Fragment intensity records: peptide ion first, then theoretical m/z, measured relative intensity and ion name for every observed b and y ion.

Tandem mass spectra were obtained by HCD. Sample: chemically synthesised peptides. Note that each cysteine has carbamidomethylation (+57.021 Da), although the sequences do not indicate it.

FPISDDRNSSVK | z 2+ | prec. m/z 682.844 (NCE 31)
147.113[19] <y1> | 245.128[23] <b2> | 246.181[9] <y2> | 358.213[4] <b3> | 403.212[2] <y7++>
504.241[4] <y9++> | 534.288[2] <y5> | 560.271[9] <b5> | 560.783[11] <y10++> | 609.310[100] <y11++>
675.298[3] <b6> | 690.389[10] <y6> | 805.416[15] <y7> | 920.443[7] <y8> | 945.442[1] <b8>
1007.475[42] <y9> | 1032.474[2] <b9> | 1119.506[9] <b10> | 1120.559[32] <y10> | 1217.612[6] <y11>
1218.575[11] <b11>

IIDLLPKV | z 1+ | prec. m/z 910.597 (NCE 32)
227.175[13] <b2> | 246.181[13] <y2> | 342.202[100] <b3> | 343.234[98] <y3> | 455.286[59] <b4>
456.318[11] <y4> | 568.370[10] <b5> | 569.402[6] <y5> | 684.429[3] <y6>

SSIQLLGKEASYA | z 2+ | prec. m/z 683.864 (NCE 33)
175.071[18] <b2> | 253.118[95] <y2> | 288.155[27] <b3> | 340.150[8] <y3> | 411.187[3] <y4>
416.214[73] <b4> | 478.774[5] <b9++> | 529.298[52] <b5> | 540.230[3] <y5> | 557.809[2] <b11++>
642.382[23] <b6> | 668.325[20] <y6> | 699.404[29] <b7> | 725.346[100] <y7> | 838.430[70] <y8>
951.515[40] <y9> | 956.541[21] <b9> | 1027.578[19] <b10> | 1079.573[17] <y10> | 1114.610[27] <b11>
1192.657[2] <y11>

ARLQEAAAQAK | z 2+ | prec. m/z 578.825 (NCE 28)
147.113[49] <y1> | 218.150[67] <y2> | 228.146[4] <b2> | 335.188[4] <b6++> | 346.208[13] <y3>
370.706[20] <b7++> | 406.225[38] <b8++> | 417.246[16] <y4> | 469.288[4] <b4> | 470.254[20] <b9++>
488.283[7] <y5> | 505.773[22] <b10++> | 559.320[7] <y6> | 598.331[22] <b5> | 669.368[20] <b6>
688.362[7] <y7> | 740.405[51] <b7> | 811.442[62] <b8> | 929.505[16] <y9> | 939.501[100] <b9>
1010.538[73] <b10>

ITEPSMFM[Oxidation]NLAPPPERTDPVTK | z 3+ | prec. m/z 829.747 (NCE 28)
147.113[4] <y1> | 215.139[14] <b2> | 248.160[16] <y2> | 344.182[4] <b3> | 444.282[55] <y4>
521.780[2] <y9++> | 570.306[13] <y10++> | 618.833[100] <y11++> | 654.351[29] <y12++> | 659.307[4] <b6>
710.893[6] <y13++> | 767.915[11] <y14++> | 816.457[2] <y7> | 841.433[15] <y15++> | 914.967[20] <y16++>
980.487[9] <y17++> | 1024.003[11] <y18++> | 1042.553[9] <y9> | 1067.454[6] <b9> | 1072.529[98] <y19++>
1137.051[18] <y20++> | 1139.605[12] <y10> | 1187.574[14] <y21++> | 1236.658[69] <y11> | 1251.575[3] <b11>
1307.695[15] <y12> | 1534.822[2] <y14>

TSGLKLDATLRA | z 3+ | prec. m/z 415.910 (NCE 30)
189.087[28] <b2> | 230.648[2] <y4++> | 246.108[2] <b3> | 246.156[6] <y2> | 359.193[5] <b4>
359.240[25] <y3> | 444.269[54] <y8++> | 460.288[37] <y4> | 500.811[12] <y9++> | 529.322[39] <y10++>
531.325[56] <y5> | 572.838[83] <y11++> | 646.352[90] <y6> | 715.398[4] <b7> | 759.436[100] <y7>
887.531[25] <y8>

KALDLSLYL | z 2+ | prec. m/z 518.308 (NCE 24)
132.102[53] <y1> | 295.165[64] <y2> | 313.223[2] <b3> | 371.229[3] <b7++> | 408.249[2] <y3>
428.250[2] <b4> | 452.761[8] <b8++> | 495.281[2] <y4> | 541.334[8] <b5> | 628.366[10] <b6>
741.451[100] <b7> | 904.514[57] <b8>

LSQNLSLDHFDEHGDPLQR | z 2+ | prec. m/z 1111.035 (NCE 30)
175.119[7] <y1> | 303.178[1] <y2> | 443.225[6] <b4> | 513.314[100] <y4> | 556.309[4] <b5>
628.341[1] <y5> | 675.813[1] <y11++> | 685.363[7] <y6> | 822.422[9] <y7> | 833.384[5] <y14++>
871.452[3] <b8> | 889.926[2] <y15++> | 946.948[1] <y16++> | 951.464[13] <y8> | 1008.511[4] <b9>
1010.977[1] <y17++> | 1054.493[1] <y18++> | 1066.491[7] <y9> | 1155.579[3] <b10> | 1213.560[6] <y10>
1270.606[6] <b11> | 1350.619[10] <y11> | 1465.646[6] <y12> | 1536.708[2] <b13> | 1578.729[1] <y13>
1665.762[3] <y14> | 1708.756[10] <b15>